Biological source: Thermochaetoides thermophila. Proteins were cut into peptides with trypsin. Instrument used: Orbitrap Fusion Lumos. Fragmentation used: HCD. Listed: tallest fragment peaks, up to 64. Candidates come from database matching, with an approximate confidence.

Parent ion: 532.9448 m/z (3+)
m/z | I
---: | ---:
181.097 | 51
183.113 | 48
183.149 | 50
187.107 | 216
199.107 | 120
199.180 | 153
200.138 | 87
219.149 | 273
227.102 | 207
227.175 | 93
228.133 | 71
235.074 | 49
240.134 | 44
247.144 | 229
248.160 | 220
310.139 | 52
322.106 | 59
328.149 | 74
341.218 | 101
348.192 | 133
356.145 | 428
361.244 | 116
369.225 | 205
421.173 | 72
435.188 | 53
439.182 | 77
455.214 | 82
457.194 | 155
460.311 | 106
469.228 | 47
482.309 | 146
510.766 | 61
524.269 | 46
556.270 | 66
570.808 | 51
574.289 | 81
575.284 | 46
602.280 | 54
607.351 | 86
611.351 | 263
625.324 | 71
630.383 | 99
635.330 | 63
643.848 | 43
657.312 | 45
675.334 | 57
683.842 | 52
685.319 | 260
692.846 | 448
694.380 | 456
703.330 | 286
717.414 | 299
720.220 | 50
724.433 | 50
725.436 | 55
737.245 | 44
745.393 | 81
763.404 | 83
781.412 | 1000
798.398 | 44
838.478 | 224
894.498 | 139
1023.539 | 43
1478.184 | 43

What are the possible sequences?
{"VFTPEEISSM[Oxidation]VLTK": "99%"}

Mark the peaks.
mz,ion
181.097,TP-H2O internal
199.107,TP internal
219.149,a(2)
227.102,PE internal
235.074,SM[Oxidation] internal
247.144,b(2)
248.160,y(2)
310.139,TPE-H2O internal
322.106,SSM[Oxidation] internal
328.149,TPE internal
348.192,b(3)
356.145,PEE internal
361.244,y(3)
421.173,SSM[Oxidation]V internal
435.188,ISSM[Oxidation] internal
457.194,TPEE internal
460.311,y(4)
469.228,PEEI internal
574.289,b(5)
607.351,y(5)
625.324,y(11)^2
630.383,y(6)-CH4SO
675.334,a(6)
685.319,b(6)-H2O
694.380,y(6)
703.330,b(6)
717.414,y(7)-CH4SO
763.404,y(7)-H2O
781.412,y(7)
798.398,b(7)-H2O
894.498,y(8)
1023.539,y(9)
Probable co-eluting peptide: LLNIEIPPR (2+, m/z 532.83): b(2) 227.175, b(3) 341.218, y(3) 369.225, y(4) 482.309, y(5) 611.351, y(6) 724.433, y(7) 838.478